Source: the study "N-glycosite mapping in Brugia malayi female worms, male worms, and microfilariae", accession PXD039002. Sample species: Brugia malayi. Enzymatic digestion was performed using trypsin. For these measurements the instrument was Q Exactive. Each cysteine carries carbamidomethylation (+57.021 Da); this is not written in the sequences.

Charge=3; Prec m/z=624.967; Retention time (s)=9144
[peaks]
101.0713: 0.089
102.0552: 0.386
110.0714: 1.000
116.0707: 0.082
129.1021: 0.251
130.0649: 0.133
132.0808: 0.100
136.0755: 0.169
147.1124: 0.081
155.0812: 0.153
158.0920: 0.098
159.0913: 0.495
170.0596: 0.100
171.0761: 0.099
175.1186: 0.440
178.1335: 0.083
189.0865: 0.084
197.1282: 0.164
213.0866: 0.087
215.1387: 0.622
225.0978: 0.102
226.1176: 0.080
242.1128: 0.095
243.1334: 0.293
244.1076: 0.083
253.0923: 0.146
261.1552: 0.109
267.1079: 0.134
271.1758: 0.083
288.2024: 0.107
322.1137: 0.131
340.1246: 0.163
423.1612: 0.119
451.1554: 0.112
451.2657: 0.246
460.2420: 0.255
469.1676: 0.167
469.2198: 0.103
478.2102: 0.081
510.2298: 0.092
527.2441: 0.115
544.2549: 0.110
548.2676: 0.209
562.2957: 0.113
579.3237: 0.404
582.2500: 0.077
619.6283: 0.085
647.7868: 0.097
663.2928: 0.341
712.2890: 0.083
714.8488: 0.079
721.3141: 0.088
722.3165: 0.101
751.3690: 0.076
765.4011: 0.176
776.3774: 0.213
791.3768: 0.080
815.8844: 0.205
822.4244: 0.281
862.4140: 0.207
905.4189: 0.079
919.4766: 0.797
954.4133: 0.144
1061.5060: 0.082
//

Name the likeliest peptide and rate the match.
LESDHEKDPGWQYLR (0.99)

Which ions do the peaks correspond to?
110.0714: immonium H
919.4766: y7
215.1387: a2
159.0913: immonium W
175.1186: y1
579.3237: y4
102.0552: immonium E
243.1334: b2
822.4244: y6
460.2420: y7^2+
451.2657: y3
815.8844: y13^2+
765.4011: y5
136.0755: immonium Y
469.1676: internal-ESDH
340.1246: internal-SDH
155.0812: internal-PG
253.0923: internal-DH
954.4133: b8
267.1079: internal-HE
322.1137: internal-SDH-H2O
562.2957: y4-NH3
544.2549: y13^3+
288.2024: y2
469.2198: internal-PGWQ
225.0978: internal-DH-CO
158.0920: y1-NH3
647.7868: b11^2+
510.2298: internal-DHEK
101.0713: immonium Q
213.0866: internal-DP
271.1758: y2-NH3
244.1076: internal-GW
478.2102: internal-WQY
714.8488: y11^2+
582.2500: b5